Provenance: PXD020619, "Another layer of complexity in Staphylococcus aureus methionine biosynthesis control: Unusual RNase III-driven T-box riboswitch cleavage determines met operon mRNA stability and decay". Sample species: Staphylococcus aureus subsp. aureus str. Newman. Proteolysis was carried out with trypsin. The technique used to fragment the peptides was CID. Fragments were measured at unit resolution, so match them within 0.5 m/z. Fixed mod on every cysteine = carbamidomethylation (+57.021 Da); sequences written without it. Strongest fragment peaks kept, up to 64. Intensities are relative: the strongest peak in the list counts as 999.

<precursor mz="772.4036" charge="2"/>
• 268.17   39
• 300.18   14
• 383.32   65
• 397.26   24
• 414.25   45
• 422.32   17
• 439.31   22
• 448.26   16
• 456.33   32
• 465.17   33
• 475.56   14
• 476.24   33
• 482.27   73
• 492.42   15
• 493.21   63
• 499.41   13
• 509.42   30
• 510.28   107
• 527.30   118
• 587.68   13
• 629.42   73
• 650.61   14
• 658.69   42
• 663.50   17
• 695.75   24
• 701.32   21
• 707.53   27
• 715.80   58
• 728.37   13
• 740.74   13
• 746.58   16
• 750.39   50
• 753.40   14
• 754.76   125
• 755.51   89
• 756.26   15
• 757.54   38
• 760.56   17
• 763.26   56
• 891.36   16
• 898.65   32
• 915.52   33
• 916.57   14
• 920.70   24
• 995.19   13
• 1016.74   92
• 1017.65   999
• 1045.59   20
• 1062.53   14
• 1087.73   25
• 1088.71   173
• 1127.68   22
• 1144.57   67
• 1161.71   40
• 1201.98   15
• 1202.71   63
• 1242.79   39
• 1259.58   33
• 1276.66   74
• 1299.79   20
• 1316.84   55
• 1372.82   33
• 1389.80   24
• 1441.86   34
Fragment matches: y2 (268.17); y3 (383.32); b4-NH3 (439.31); b4 (456.33); y4 (482.27); b5-NH3 (510.28); b5 (527.30); y5 (629.42); y6 (757.54); b8 (915.52); b8+i (916.57); y7 (920.70); y8 (1017.65); b9-NH3 (1045.59); b9 (1062.53); y9 (1088.71); b10-NH3 (1144.57); b10 (1161.71); y10 (1202.71); b11-NH3 (1259.58); b11 (1276.66); y11 (1316.84); b12-NH3 (1372.82); b12 (1389.80)
Possible sequences: {"INNNAPYQFVDIK(+8)": "almost certain, 99%"}
Species: Staphylococcus aureus